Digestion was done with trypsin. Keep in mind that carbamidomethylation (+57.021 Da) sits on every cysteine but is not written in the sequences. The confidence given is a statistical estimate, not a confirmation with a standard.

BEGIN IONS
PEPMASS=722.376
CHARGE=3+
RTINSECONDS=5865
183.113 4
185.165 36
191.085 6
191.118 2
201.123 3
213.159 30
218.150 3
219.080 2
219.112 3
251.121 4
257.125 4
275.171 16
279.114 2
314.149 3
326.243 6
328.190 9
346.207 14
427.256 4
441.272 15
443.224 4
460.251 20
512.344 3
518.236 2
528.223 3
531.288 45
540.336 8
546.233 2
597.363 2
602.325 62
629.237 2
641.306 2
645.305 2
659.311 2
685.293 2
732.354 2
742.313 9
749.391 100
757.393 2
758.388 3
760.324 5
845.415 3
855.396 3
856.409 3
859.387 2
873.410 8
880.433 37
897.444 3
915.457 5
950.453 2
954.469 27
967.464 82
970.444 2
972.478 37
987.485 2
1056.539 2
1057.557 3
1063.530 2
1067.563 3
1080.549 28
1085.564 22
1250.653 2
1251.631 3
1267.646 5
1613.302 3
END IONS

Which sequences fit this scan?
IVLDVGCGTGILSMFAANAGAK
Match confidence: confident
Other candidates: none in contention

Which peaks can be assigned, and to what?
749.391 (y8), 967.464 (y10), 602.325 (y7), 531.288 (y6), 972.478 (b10), 880.433 (y9), 185.165 (a2), 213.159 (b2), 1080.549 (y11), 954.469 (b10-H2O), 1085.564 (b11), 460.251 (y5), 275.171 (y3), 441.272 (b4), 346.207 (y4), 540.336 (b5), 191.085 (internal SM-CO), 326.243 (b3), 915.457 (b9), 427.256 (internal VLDV), 443.224 (y5-NH3), 251.121 (internal MF-CO), 257.125 (internal AAN), 897.444 (b9-H2O), 1067.563 (b11-H2O), 218.150 (y2), 201.123 (y2-NH3), 512.344 (a5), 219.112 (internal FA), 1250.653 (y13), 219.080 (internal SM), 1063.530 (y11-NH3), 191.118 (internal FA-CO), 279.114 (internal MF), 757.393 (b7), 597.363 (b6)

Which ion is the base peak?
m/z 749.391: y8, the last 8 residues (FAANAGAK), charge 1+.

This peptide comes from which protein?
type I protein arginine methyltransferase (SMACR_05186, A0A8S8ZTW4), residues 26 to 47.

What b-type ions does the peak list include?
b2, b3, b4, b5, b6, b7, b9, b10 and b11.

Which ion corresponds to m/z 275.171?
Ion y3 is the peak at m/z 275.171: the last 3 residues (GAK), charge 1+.